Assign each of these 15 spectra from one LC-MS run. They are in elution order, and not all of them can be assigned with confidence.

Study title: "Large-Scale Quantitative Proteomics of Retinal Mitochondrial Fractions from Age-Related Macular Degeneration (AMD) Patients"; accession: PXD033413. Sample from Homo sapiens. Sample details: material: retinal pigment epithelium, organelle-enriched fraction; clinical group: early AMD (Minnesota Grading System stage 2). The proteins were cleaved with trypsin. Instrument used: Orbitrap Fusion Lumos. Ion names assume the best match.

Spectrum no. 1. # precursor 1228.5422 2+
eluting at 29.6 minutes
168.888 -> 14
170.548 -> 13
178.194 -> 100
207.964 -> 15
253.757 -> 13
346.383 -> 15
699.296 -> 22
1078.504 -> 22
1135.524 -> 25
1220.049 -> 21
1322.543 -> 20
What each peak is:
1078.504: y9
1135.524: y10 +G
699.296: b6
1220.049: precursor-NH3^2
Best hit: MIDMHAHYNAHGPPHTMQPDR
ID confidence: 60%
Not ruled out: another sequence or form, 40%

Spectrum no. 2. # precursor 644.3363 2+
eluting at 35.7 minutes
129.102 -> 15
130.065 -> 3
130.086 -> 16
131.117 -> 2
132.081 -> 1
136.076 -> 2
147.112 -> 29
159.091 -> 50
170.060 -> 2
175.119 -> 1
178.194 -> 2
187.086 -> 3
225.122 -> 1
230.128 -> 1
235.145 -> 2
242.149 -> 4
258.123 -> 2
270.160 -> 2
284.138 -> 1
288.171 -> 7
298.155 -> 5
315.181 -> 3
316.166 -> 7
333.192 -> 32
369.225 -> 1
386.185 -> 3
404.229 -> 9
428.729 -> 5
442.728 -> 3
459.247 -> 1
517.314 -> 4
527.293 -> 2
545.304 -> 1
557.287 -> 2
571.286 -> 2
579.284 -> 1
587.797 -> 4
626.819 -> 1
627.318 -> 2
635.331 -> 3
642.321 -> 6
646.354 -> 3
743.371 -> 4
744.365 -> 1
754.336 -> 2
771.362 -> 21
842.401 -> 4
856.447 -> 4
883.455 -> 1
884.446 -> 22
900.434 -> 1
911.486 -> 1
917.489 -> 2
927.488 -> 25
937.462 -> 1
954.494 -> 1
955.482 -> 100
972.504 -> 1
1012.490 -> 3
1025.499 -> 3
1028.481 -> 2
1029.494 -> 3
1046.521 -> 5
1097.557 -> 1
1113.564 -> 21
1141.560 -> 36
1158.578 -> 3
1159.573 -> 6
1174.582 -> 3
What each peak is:
147.112: y1 +K
333.192: y2 +W
404.229: y3 +A
517.314: y4 +L
646.354: y5 +E
917.489: y7 +RD
459.247: y7^2
1046.521: y8 +E
1174.582: y9 +Q
587.797: y9^2
242.149: b2 +IQ
527.293: b4 +ER
642.321: b5 +D
771.362: b6 +E
386.185: b6^2
884.446: b7 +L
442.728: b7^2
955.482: b8 +A
1141.560: b9 +W
571.286: b9^2
129.102: y1-H2O
130.086: y1-NH3
315.181: y2-H2O
316.166: y2-NH3
743.371: y6-H2O
744.365: y6-NH3
1029.494: y8-NH3
579.284: y9-NH3^2
225.122: b2-NH3
754.336: b6-NH3
937.462: b8-H2O
856.447: a7
927.488: a8
1113.564: a9
635.331: precursor-H2O^2
230.128: int(AW-CO)
258.123: int(AW)
159.091: immonium W
Best hit: IQERDELAWK
ID confidence: 99%
Chemical formula: C57H90N16O18 | Calculated monoisotopic mass: 1286.6619 Da | Explained intensity: 86%

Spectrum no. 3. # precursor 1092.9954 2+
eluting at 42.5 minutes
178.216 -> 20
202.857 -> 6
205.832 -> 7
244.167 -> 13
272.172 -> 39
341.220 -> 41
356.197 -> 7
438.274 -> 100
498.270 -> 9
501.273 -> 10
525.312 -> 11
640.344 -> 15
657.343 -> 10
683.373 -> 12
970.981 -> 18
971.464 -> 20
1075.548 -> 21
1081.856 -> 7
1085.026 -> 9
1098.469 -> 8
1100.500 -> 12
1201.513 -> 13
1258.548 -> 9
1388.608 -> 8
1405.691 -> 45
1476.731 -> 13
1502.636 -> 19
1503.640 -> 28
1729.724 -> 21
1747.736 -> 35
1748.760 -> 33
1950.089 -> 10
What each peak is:
244.167: y2 +PK
341.220: y3 +P
438.274: y4 +P
525.312: y5 +S
683.373: y7 +AS
970.981: y19^2
1100.500: b10
1201.513: b11 +T
1258.548: b12 +G
1502.636: b14 +ED
1747.736: b17 +ASS
1729.724: b17-H2O
1503.640: b14+i
Best hit: [Acetyl]-SDEREVAEAATGEDASSPPPK
ID confidence: 90%
Chemical formula: C89H141N25O39 | Calculated monoisotopic mass: 2183.9819 Da | Explained intensity: 53%

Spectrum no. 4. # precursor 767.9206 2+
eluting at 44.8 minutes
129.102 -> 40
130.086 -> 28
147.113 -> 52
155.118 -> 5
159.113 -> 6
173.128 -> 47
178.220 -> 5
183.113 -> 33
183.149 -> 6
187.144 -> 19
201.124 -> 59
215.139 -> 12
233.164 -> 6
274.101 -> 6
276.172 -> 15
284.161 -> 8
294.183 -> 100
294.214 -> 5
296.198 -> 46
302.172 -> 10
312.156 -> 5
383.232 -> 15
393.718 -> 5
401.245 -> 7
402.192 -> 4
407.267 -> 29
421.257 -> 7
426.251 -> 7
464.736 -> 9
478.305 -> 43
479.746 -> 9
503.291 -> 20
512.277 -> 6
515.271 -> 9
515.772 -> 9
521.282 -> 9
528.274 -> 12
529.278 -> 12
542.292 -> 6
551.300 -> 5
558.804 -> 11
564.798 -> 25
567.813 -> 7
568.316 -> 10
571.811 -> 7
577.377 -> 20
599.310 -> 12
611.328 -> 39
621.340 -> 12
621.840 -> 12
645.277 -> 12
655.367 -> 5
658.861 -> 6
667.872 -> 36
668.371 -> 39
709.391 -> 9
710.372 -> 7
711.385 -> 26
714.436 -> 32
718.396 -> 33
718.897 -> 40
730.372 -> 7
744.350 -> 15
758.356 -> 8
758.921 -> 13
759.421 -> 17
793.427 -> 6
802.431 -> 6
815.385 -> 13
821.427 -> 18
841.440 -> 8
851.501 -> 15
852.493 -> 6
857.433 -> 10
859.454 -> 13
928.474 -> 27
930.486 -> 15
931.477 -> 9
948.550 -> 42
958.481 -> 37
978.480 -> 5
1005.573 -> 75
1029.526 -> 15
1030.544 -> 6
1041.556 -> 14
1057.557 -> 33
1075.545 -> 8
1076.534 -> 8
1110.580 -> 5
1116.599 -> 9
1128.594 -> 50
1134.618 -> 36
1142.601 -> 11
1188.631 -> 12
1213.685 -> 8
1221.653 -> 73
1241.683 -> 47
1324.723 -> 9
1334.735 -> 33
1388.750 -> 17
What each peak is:
147.113: y1 +K
294.183: y2 +F
407.267: y3 +L
478.305: y4 +A
577.377: y5 +V
714.436: y6 +H
851.501: y7 +H
426.251: y7^2
948.550: y8 +P
1005.573: y9 +G
503.291: y9^2
1134.618: y10 +E
567.813: y10^2
1221.653: y11 +S
611.328: y11^2
1334.735: y12 +L
667.872: y12^2
718.396: y13^2 +T
201.124: b2 +VT
401.245: b4 +LS
821.427: b8
958.481: b9 +H
479.746: b9^2
1057.557: b10 +V
529.278: b10^2
1128.594: b11 +A
564.798: b11^2
1241.683: b12 +L
621.340: b12^2
1388.750: b13 +F
129.102: y1-H2O
130.086: y1-NH3
276.172: y2-H2O
1116.599: y10-H2O
558.804: y10-H2O^2
658.861: y12-H2O^2
709.391: y13-H2O^2
183.113: b2-H2O
296.198: b3-H2O
383.232: b4-H2O
512.277: b5-H2O
1110.580: b11-H2O
173.128: a2
793.427: a8
930.486: a9
1213.685: a12
758.921: precursor-H2O^2
759.421: precursor-NH3^2
187.144: int(TL-CO)
215.139: int(TL)
302.172: int(TLS)
421.257: int(HVAL)
542.292: int(PHHVA)
568.316: y10^2+i
621.840: b12^2+i
668.371: y12^2+i
718.897: y13^2+i
Best hit: VTLSEGPHHVALFK
ID confidence: 99%
Chemical formula: C71H111N19O19 | Calculated monoisotopic mass: 1533.8304 Da | Explained intensity: 79%

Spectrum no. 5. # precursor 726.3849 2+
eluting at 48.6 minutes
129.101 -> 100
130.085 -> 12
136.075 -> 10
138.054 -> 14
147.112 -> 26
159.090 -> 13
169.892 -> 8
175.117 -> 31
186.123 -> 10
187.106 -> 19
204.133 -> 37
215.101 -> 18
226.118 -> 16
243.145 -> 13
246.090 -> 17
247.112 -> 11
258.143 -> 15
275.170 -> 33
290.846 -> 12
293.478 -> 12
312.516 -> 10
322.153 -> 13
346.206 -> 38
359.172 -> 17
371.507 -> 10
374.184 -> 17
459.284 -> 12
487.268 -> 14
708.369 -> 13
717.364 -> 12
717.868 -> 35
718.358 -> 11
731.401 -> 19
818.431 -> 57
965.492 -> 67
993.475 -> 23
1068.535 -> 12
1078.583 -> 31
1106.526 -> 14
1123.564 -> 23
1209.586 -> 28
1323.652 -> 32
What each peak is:
147.112: y1 +K
204.133: y2 +G
275.170: y3 +A
346.206: y4 +A
459.284: y5 +I
731.401: y8 +GTN
818.431: y9 +S
965.492: y10 +F
1078.583: y11 +L
1323.652: y13 +NM
243.145: b2 +KN
374.184: b3 +M
487.268: b4 +L
993.475: b9
129.101: y1-H2O
130.085: y1-NH3
186.123: y2-H2O
187.106: y2-NH3
258.143: y3-NH3
226.118: b2-NH3
717.868: precursor-NH3^2
246.090: int(NM)
359.172: int(NML)
Best hit: KNMLFSGTNIAAGK
ID confidence: 99%
Chemical formula: C63H106N18O19S | Calculated monoisotopic mass: 1450.7602 Da | Explained intensity: 71%

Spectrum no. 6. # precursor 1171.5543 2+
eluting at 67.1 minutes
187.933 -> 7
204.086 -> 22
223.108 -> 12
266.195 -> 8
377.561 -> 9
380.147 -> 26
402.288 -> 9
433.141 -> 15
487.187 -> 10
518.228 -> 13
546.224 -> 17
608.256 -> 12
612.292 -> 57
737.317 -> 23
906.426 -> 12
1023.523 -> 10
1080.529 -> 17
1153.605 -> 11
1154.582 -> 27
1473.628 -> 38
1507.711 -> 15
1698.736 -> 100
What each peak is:
612.292: y5
1023.523: y9
1080.529: y10 +G
1507.711: y14
380.147: b3 +SYE
608.256: b5 +ID
906.426: b8 +VQA
223.108: a2
Best hit: SYEIDVQAQDLGPNSIPAHC[Carbamidomethyl]K
ID confidence: 90%
Chemical formula: C100H156N28O35S | Calculated monoisotopic mass: 2341.1009 Da | Explained intensity: 34%
Probable co-eluting peptide: DGMELVPQPEDSTAIC[Carbamidomethyl]QC[Carbamidomethyl]HR [z=2] - b4 433.141, b5 546.224, y12 1473.628, y14 1698.736

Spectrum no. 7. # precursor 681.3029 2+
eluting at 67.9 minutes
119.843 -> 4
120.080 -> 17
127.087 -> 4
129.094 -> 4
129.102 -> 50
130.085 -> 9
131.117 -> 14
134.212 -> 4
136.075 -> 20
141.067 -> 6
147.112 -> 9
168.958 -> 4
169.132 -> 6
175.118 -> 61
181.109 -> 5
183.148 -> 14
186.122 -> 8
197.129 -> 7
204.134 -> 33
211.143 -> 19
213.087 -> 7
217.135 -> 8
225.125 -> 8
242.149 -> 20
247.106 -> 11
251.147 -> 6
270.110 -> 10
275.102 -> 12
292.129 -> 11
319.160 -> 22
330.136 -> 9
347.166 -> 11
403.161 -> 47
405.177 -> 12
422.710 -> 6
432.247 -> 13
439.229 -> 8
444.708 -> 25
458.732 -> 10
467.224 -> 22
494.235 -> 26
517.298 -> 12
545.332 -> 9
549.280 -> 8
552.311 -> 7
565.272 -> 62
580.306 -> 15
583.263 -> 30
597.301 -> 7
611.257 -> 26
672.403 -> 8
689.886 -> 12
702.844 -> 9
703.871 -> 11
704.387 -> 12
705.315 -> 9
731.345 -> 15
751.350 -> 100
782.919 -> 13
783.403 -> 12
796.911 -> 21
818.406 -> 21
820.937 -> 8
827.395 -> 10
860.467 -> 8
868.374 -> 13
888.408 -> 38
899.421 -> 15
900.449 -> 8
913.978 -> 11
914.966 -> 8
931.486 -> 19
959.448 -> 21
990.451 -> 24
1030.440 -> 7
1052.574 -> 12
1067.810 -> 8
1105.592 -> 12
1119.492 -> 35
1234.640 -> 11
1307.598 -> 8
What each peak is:
175.118: y1 +R
347.166: y3 +GD
494.235: y4 +F
565.272: y5 +A
751.350: y6 +W
888.408: y7 +H
444.708: y7^2
959.448: y8 +A
275.102: b2 +[Gln->pyro-Glu]-QY
403.161: b3 +Q
611.257: b5 +AH
868.374: b7 +WA
330.136: y3-NH3
247.106: a2
583.263: a5
120.080: immonium F
136.075: immonium Y
Best hit: [Gln->pyro-Glu]-QYQAHWAFGDR
ID confidence: 99%
Chemical formula: C63H80N18O17 | Calculated monoisotopic mass: 1360.5949 Da | Explained intensity: 41%
Probable co-eluting peptide: KENDFALIIDGK [z=2] - y1 147.112, y2 204.134, y3 319.160, y4 432.247, y5 545.332, b6 705.315, b7 818.406, b8 931.486, y10 1105.592

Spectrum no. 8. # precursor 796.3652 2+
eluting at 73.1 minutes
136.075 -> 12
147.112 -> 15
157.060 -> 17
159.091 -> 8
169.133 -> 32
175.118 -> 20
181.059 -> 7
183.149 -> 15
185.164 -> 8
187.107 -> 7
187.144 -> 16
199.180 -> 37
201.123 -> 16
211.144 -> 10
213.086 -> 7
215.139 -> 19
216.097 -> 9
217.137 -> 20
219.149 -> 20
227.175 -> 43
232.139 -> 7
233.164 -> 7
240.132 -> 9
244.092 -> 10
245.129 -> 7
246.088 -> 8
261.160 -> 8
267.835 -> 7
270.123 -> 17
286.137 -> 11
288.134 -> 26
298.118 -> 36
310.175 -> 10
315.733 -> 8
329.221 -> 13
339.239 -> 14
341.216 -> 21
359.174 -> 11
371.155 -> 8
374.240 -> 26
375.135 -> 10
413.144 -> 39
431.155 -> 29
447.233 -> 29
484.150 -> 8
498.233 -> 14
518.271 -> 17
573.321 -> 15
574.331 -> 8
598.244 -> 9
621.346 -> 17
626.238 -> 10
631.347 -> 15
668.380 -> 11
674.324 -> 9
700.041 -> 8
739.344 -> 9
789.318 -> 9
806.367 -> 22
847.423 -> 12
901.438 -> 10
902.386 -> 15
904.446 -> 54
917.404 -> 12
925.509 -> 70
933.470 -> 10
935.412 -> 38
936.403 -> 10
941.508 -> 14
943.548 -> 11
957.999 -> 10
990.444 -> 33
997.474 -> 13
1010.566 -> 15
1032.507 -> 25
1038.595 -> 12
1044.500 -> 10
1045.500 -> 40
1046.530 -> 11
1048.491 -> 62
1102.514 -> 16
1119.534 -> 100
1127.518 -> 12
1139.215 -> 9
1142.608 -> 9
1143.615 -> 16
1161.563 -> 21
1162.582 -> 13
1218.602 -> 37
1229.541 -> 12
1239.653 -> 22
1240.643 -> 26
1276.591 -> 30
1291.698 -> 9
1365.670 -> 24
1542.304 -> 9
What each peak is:
147.112: y1 +K
310.175: y2 +Y
447.233: y3 +H
806.367: y6 +TEE
935.412: y7 +E
1048.491: y8 +L
1161.563: y9 +I
1276.591: y10 +D
431.155: b3 +EWD
917.404: y7-H2O
298.118: b2-H2O
413.144: b3-H2O
288.134: a2
136.075: immonium Y
159.091: immonium W
Best hit: EWDILETEEHYK
ID confidence: 99%
Chemical formula: C72H102N16O25 | Calculated monoisotopic mass: 1590.7202 Da | Explained intensity: 22%
Probable co-eluting peptide: ILFVSQGSEIASQGR [z=2] - y1 175.118, b2 227.175, y2 232.139, b3 374.240, y6 631.347, y8 847.423, y9 904.446, y10 1032.507, y11 1119.534, y12 1218.602, y13 1365.670

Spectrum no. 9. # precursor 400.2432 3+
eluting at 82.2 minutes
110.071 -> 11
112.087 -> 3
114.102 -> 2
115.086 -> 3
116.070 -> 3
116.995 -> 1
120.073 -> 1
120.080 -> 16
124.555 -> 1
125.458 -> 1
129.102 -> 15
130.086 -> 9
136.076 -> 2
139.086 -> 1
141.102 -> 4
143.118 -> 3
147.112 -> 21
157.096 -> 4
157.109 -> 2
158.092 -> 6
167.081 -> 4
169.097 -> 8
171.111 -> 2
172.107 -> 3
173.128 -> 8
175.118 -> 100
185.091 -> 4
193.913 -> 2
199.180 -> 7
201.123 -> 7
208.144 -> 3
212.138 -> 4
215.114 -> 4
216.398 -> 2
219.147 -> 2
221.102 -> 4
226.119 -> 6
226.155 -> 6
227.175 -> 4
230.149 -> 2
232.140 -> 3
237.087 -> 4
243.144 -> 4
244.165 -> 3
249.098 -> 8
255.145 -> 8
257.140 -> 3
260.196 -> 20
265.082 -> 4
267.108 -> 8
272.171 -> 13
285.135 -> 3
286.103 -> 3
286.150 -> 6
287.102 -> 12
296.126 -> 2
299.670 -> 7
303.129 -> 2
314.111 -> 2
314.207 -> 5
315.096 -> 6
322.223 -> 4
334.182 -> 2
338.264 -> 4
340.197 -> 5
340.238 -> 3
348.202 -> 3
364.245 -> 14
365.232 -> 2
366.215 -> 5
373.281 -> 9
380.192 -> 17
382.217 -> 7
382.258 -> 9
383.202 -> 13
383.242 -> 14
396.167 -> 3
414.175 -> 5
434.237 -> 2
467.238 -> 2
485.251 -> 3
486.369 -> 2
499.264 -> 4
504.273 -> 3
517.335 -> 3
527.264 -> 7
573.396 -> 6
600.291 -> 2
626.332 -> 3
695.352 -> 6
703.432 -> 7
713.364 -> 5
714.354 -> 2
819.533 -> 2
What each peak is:
147.112: y1 +K
260.196: y2 +L
373.281: y3 +L
486.369: y4 +I
573.396: y5 +S
819.533: y7 +FV
380.192: b3 +LEH
527.264: b4 +F
626.332: b5 +V
713.364: b6 +S
129.102: y1-H2O
130.086: y1-NH3
695.352: b6-H2O
499.264: a4
314.207: int(SIL)
396.167: int(EHF-H2O)
414.175: int(EHF)
110.071: immonium H
120.080: immonium F
Best hit: LEHFVSILLK
ID confidence: 99%
Chemical formula: C58H95N13O14 | Calculated monoisotopic mass: 1197.7121 Da | Explained intensity: 28%

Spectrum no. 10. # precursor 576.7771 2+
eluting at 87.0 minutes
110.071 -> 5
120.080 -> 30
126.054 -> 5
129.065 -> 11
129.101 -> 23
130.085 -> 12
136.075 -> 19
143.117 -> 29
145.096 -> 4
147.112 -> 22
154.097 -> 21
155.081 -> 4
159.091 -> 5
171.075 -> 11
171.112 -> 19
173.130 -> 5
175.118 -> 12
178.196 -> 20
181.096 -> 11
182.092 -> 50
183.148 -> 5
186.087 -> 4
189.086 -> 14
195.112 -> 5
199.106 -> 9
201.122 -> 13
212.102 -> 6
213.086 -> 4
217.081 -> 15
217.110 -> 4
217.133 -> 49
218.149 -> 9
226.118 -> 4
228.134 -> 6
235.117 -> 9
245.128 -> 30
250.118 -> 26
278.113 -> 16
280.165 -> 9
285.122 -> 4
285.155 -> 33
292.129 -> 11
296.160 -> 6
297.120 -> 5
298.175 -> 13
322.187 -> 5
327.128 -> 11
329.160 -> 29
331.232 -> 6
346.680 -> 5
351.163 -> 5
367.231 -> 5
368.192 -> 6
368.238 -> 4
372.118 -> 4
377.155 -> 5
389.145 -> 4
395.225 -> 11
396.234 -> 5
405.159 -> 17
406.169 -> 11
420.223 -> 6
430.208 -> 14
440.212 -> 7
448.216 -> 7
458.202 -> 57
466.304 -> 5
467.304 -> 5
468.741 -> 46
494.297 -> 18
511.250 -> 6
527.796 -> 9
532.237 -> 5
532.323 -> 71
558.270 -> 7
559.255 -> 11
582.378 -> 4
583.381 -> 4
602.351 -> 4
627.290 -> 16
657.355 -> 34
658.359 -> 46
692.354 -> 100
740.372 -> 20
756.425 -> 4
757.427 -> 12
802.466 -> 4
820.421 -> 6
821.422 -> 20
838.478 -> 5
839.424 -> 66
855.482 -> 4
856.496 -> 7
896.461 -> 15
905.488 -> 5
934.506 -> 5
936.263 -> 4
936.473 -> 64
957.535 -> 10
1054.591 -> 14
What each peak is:
175.118: y1 +R
322.187: y2 +F
532.323: y4 +PI
692.354: y5 +C[Carbamidomethyl]
346.680: y5^2
839.424: y6 +F
936.473: y7 +P
468.741: y7^2
217.081: b2 +TD
189.086: a2
405.159: int(PFC[Carbamidomethyl])
120.080: immonium F
Best hit: TDPFC[Carbamidomethyl]PIFR
ID confidence: 99%
Chemical formula: C53H77N13O14S | Calculated monoisotopic mass: 1151.5434 Da | Explained intensity: 29%

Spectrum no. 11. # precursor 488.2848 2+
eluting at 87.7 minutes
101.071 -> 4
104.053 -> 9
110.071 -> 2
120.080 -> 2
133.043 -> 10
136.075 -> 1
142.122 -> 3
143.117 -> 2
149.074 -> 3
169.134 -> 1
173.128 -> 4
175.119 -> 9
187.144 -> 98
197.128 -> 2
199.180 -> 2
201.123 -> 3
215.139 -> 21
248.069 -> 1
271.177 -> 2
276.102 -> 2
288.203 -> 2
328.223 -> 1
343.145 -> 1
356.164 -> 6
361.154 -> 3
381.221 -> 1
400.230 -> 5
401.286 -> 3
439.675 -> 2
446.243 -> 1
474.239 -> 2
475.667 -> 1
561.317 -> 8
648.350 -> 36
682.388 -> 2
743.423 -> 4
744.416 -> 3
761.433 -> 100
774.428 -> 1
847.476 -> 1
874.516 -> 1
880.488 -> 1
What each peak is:
175.119: y1 +R
288.203: y2 +L
401.286: y3 +I
561.317: y4 +C[Carbamidomethyl]
648.350: y5 +S
761.433: y6 +L
381.221: y6^2
874.516: y7 +I
215.139: b2 +TI
328.223: b3 +L
271.177: y2-NH3
743.423: y6-H2O
197.128: b2-H2O
187.144: a2
173.128: int(LS-CO)
201.123: int(LS)
248.069: int(SC[Carbamidomethyl])
343.145: int(LSC[Carbamidomethyl]-H2O)
361.154: int(LSC[Carbamidomethyl])
474.239: int(ILSC[Carbamidomethyl])
133.043: immonium C(cam)
Best hit: TILSC[Carbamidomethyl]ILR
ID confidence: 99%
Chemical formula: C42H78N12O12S | Calculated monoisotopic mass: 974.5583 Da | Explained intensity: 86%

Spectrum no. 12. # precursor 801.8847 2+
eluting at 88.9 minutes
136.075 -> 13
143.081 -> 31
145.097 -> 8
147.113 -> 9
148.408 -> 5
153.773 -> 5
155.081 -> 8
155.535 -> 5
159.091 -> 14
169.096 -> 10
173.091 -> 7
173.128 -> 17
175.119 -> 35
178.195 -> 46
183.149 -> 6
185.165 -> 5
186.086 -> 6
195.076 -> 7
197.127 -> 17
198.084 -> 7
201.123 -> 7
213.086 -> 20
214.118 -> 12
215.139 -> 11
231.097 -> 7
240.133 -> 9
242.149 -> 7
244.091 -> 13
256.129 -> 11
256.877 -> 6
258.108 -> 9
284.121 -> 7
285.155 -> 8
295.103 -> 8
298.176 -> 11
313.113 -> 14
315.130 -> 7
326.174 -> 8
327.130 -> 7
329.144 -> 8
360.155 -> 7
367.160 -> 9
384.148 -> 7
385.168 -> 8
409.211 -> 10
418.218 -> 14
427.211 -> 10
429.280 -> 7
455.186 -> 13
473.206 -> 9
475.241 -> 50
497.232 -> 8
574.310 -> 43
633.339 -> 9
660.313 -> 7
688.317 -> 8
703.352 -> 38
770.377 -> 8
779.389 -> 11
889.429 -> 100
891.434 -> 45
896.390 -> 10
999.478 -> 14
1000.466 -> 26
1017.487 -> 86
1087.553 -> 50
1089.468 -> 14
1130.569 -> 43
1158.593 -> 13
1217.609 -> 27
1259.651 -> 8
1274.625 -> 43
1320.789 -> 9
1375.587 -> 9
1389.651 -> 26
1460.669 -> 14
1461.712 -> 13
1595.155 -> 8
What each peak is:
175.119: y1 +R
418.218: y3 +GW
475.241: y4 +G
574.310: y5 +V
703.352: y6 +E
889.429: y7 +W
1017.487: y8 +Q
1130.569: y9 +L
1217.609: y10 +S
1274.625: y11 +G
1389.651: y12 +D
1460.669: y13 +A
143.081: b2 +AA
214.118: b3 +A
329.144: b4 +D
999.478: y8-H2O
1000.466: y8-NH3
455.186: b6-H2O
173.128: int(SL-CO)
201.123: int(SL)
242.149: int(LQ)
244.091: int(ADG)
258.108: int(AAD)
315.130: int(AADG)
159.091: immonium W
Best hit: AAADGSLQWEVGGWR
ID confidence: 99%
Chemical formula: C71H103N21O22 | Calculated monoisotopic mass: 1601.7587 Da | Explained intensity: 54%

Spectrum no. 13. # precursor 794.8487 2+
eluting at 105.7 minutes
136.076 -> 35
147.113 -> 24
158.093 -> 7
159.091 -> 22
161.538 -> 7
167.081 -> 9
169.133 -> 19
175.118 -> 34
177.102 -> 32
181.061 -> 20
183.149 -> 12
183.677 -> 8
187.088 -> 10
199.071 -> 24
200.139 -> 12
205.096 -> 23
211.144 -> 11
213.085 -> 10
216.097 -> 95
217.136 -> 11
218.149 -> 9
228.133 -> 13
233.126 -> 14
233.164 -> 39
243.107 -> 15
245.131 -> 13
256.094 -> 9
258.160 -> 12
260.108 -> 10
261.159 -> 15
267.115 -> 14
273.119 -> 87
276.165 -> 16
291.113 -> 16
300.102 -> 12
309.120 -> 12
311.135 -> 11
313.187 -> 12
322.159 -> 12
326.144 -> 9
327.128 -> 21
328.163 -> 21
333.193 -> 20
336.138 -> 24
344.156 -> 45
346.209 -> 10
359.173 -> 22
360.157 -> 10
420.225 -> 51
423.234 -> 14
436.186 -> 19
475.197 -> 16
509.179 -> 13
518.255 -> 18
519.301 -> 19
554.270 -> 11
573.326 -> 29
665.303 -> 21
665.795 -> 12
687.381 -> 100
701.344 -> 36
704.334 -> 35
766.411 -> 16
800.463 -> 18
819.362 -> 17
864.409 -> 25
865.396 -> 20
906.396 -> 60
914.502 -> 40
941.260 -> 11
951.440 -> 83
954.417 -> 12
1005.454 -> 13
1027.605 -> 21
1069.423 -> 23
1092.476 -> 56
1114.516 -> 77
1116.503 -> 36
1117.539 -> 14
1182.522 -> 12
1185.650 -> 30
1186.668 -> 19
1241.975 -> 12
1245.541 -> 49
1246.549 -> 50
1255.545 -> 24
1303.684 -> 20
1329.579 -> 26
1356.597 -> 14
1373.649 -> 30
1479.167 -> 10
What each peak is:
175.118: y1 +R
276.165: y2 +T
423.234: y3 +F
554.270: y4 +M
701.344: y5 +F
864.409: y6 +Y
951.440: y7 +S
1114.516: y8 +Y
1245.541: y9 +M
216.097: b2 +TN
344.156: b3 +Q
475.197: b4 +M
158.093: y1-NH3
258.160: y2-H2O
199.071: b2-NH3
326.144: b3-H2O
327.128: b3-NH3
136.076: immonium Y
1246.549: y9+i
Best hit: TNQMYSYFMFTR
ID confidence: 99%
Chemical formula: C72H101N17O20S2 | Calculated monoisotopic mass: 1587.6850 Da | Explained intensity: 30%
Probable co-eluting peptide: GFMYWSDWGDQAK [z=2] - y1 147.113, b2 205.096, y2 218.149, b3 336.138, y3 346.209, y5 518.255, y6 704.334, y7 819.362, y8 906.396, y9 1092.476

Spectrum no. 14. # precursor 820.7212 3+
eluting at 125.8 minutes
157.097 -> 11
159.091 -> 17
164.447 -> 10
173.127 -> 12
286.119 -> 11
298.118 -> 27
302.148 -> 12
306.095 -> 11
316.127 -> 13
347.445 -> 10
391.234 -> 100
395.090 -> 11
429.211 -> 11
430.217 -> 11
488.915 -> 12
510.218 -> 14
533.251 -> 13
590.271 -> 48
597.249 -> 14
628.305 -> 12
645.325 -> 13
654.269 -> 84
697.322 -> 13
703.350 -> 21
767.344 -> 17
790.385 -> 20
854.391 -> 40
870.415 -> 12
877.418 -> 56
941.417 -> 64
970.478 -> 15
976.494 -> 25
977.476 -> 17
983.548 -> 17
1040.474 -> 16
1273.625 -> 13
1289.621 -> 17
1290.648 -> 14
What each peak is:
510.218: y4
597.249: y5 +S
654.269: y6 +G
767.344: y7 +L
854.391: y8 +S
941.417: y9 +S
1040.474: y10 +V
970.478: b9
1289.621: b12 +FAT
645.325: b12^2
533.251: y5-CH4SO
590.271: y6-CH4SO
703.350: y7-CH4SO
790.385: y8-CH4SO
877.418: y9-CH4SO
Best hit: GSEKPLEQTFATMVSSLGSGMM[Oxidation]R
ID confidence: 50%
Not ruled out: GSEKPLEQTFATMVSSLGSGM[Oxidation]MR, 40%
The fragments leave the site open.

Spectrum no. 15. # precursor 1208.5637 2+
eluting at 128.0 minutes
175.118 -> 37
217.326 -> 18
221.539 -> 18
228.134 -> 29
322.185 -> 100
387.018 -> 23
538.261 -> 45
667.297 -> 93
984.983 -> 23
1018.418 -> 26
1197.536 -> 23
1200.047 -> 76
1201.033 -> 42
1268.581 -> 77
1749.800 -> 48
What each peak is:
175.118: y1 +R
322.185: y2 +F
538.261: y4 +SE
667.297: y5 +E
228.134: b3 +GGL
1018.418: b9
1749.800: b15
1197.536: y9-NH3
1268.581: y10-NH3
1200.047: precursor-NH3^2
Best hit: GGLMQC[Carbamidomethyl]EELIAYLRDESEFR
ID confidence: 90%
Chemical formula: C103H162N28O35S2 | Calculated monoisotopic mass: 2415.1199 Da | Explained intensity: 82%